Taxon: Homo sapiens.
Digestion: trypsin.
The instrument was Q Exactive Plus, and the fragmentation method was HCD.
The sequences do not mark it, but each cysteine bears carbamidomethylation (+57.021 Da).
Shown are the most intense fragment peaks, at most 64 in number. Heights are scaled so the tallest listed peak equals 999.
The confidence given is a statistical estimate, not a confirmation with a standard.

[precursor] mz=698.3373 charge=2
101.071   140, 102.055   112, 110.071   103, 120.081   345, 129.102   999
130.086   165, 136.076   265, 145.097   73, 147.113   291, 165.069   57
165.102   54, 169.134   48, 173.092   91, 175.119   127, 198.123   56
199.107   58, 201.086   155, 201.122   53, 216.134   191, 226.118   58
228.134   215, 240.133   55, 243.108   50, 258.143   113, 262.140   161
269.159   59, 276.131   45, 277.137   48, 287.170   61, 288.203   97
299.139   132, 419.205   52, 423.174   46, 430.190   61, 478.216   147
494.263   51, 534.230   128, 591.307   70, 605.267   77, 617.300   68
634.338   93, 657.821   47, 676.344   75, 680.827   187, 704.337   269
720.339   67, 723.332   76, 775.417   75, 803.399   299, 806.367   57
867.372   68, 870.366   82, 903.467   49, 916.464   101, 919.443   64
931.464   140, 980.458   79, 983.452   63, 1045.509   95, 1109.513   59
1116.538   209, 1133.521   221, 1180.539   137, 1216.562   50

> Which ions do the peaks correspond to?
Imm-E	102.06
y1-H2O	129.10
y1-NH3	130.09
y1	147.11
b2-H2O	198.12
b2-NH3	199.11
b2	216.13
y2	262.14
b3-H2O	269.16
b3	287.17
y4	478.22
y6	720.34
y7	867.37
y8-CH4SO	916.46
y8	980.46
y9-CH4SO	1045.51
y9	1109.51
b10-H2O	1116.54
y10	1180.54

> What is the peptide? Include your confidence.
SKAELM[Oxidation]EISEDK 0.99
Probable second peptide in the scan: TANQLM[Oxidation]NDFAEK (2+, m/z 699.32): b2 173.09, y4 494.26, y6 723.33, y7 870.37, y8 983.45